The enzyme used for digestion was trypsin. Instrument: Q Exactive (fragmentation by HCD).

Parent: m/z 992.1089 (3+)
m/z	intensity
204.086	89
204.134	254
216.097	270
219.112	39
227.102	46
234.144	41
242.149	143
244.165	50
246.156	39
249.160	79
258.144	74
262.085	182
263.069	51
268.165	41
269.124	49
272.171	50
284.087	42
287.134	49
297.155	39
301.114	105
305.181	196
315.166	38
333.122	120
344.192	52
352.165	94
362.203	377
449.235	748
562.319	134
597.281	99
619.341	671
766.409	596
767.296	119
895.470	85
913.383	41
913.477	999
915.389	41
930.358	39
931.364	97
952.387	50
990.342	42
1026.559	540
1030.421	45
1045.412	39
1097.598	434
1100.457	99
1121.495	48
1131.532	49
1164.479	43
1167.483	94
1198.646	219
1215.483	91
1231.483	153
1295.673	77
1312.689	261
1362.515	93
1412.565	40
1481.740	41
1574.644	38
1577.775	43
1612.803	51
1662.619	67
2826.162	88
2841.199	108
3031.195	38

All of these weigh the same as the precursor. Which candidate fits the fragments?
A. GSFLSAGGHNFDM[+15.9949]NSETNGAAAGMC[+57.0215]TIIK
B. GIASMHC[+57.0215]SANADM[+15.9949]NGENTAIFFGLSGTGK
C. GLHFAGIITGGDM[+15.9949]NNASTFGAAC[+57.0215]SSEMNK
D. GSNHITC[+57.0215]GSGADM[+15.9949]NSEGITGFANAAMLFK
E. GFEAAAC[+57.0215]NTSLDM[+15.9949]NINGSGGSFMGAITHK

GIASMHC[+57.0215]SANADM[+15.9949]NGENTAIFFGLSGTGK (B).

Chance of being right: 95%
Interpreted peaks: y9 (913.477), y5 (449.235), y7 (619.341), y8 (766.409), y10 (1026.559), y11 (1097.598), y4 (362.203), int NT (216.097), y13 (1312.689), y2 (204.134), y12 (1198.646), y3 (305.181), int M[+15.9949]N (262.085), b3 (242.149), y6 (562.319), b15^2 (767.296), int NAD (301.114), b11 (1100.457), b6 (597.281), int FFG (352.165), b13 (1362.515), b12 (1215.483), y9-18 (895.470), y13-17 (1295.673), int GLS (258.144), b16 (1662.619), y4-18 (344.192), y16 (1612.803), int DM[+15.9949] (263.069), int NTA (287.134), int NTA-18 (269.124), b9 (915.389), b14-64 (1412.565), b18-18^2 (930.358), int GLSG (315.166)